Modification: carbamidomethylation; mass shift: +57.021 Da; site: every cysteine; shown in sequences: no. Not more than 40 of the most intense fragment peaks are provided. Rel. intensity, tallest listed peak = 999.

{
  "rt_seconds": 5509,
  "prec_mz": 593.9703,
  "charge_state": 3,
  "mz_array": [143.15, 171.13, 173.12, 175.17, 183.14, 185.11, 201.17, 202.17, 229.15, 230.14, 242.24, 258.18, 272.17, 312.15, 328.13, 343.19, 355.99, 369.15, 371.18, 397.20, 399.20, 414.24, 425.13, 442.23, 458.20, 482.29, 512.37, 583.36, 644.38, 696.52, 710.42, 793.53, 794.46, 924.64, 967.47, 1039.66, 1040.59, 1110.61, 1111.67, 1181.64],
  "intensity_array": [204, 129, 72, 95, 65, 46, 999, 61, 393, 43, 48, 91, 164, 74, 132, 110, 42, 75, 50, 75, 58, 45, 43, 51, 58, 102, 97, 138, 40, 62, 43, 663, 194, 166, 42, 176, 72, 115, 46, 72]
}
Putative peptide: DIVAAEAADMPLASLHR
Posterior probability: 99%
PTMs: none
Intensity explained: 69%
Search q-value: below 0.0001
Source protein: 4-hydroxy-tetrahydrodipicolinate synthase (AB1Y20_006265, A0AB34J250)
Position in protein: 266-282
Organism: Prymnesium parvum
Ion assignments: 201.17 [a2]; 793.53 [y7]; 229.15 [b2]; 794.46 [y7 isotope]; 1039.66 [y9]; 924.64 [y8]; 583.36 [y5]; 328.13 [b3]; 1110.61 [y10]; 512.37 [y4]; 175.17 [y1]; 397.20 [y7²⁺]; 312.15 [y2]; 1040.59 [y9 isotope]; 1181.64 [y11]; 696.52 [y6]; 399.20 [b4]; 1111.67 [y10 isotope]

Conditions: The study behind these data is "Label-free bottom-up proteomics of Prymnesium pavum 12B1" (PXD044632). Taxonomy: Prymnesium parvum. Experimental condition: strain: 12B1; material: lyophilized cell pellet; extract: tryptic peptides (urea/SDS lysate). Protease: trypsin. Fragment spectra were generated by HCD and measured on Orbitrap Fusion. Fragment masses are of low resolution, good to about 0.5 m/z.